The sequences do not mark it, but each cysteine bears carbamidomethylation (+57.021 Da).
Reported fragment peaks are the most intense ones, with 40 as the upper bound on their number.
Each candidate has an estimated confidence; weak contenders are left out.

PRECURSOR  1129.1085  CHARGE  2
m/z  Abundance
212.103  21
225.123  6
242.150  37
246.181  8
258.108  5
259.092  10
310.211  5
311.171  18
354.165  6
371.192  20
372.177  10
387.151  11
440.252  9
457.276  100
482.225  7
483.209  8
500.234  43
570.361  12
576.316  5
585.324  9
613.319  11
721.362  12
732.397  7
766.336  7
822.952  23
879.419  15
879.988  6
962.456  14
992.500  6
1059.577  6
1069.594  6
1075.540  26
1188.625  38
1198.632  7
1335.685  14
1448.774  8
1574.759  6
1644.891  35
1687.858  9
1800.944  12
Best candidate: LQEEIPVLHEEQELLPNVK
ID confidence: secure, 99%
Runners-up: n/a
Modifications: none
Molecular formula: C101H165N25O33
Calculated mass: 2256.2002 Da
Intensity explained: 85%
Bonds covered: 12 of 18
Observed mass: 2256.202 Da
Residues the ladder does not order: L1-Q2, P6-V7, E11-E13, P16-N17, V18-K19
Assigned peaks:
212.103	int. PN
225.123	b2-NH3
242.150	b2
246.181	y2
258.108	int. QE
259.092	int. EE
310.211	int. IPV
311.171	int. PNV
354.165	b3-NH3
371.192	b3
372.177	int. EEI
387.151	int. QEE
440.252	y4-NH3
457.276	y4
482.225	b4-H2O
483.209	b4-NH3
500.234	b4
570.361	y5
576.316	int. PVLHE
585.324	a5
613.319	b5
822.952	y14++
1059.577	b9
1069.594	y9
1188.625	b10
1198.632	y10
1335.685	y11
1448.774	y12
1574.759	b13
1644.891	y14
1687.858	b14
1800.944	b15

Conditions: Sample conditions: run type: standard. Fragmentation mode: HCD. The peptides are synthetic standards.